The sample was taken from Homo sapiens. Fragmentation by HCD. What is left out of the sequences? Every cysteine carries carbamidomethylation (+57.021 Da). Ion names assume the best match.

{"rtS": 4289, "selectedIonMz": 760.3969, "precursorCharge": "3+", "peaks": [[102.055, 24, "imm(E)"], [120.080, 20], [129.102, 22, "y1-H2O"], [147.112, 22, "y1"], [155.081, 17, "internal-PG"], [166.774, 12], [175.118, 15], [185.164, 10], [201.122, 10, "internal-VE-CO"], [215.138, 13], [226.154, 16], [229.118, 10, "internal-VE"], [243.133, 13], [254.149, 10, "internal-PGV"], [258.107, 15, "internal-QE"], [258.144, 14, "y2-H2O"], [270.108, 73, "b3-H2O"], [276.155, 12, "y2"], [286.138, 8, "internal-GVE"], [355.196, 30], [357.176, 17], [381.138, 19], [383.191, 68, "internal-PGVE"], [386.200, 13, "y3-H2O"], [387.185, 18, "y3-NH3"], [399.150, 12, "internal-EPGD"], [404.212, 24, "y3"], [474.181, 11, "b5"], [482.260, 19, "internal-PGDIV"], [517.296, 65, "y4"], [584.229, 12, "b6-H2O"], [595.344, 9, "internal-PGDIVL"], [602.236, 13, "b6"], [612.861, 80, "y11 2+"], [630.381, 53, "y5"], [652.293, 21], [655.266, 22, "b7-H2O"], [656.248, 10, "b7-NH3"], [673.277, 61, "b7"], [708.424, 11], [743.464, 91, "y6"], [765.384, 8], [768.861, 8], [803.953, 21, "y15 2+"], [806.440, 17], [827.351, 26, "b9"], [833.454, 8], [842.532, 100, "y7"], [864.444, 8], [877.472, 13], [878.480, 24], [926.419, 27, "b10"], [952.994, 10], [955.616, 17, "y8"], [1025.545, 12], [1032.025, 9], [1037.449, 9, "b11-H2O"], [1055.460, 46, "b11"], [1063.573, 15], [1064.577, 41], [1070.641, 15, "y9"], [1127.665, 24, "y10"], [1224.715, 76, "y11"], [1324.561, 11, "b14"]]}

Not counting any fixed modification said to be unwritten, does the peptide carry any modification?
No, none to report.

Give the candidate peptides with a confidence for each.
1. TGEADQAPGVEPGDIVLLLQEK | 99%